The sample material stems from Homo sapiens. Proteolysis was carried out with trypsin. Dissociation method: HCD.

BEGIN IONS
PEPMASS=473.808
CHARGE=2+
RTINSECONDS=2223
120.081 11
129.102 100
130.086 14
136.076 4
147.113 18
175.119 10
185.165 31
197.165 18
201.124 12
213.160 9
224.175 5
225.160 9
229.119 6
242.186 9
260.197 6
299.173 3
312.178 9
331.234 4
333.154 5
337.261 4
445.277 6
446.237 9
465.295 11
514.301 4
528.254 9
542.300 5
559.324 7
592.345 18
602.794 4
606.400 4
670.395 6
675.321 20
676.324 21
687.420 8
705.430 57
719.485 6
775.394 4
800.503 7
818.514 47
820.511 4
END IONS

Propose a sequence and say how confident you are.
  KLLFNALK [0.99]

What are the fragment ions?
imm F 120.08, y1-H2O 129.10, y1-NH3 130.09, y1 147.11, b2-H2O 224.18, b2-NH3 225.16, b2 242.19, y2 260.20, NAL internal 299.17, y3 331.23, FNA internal 333.15, b3-H2O 337.26, y4 445.28, LFNA internal 446.24, precursor-NH3++ 465.30, y5 592.35, b6-NH3 670.40, b6 687.42, y6 705.43, b7 800.50, y7 818.51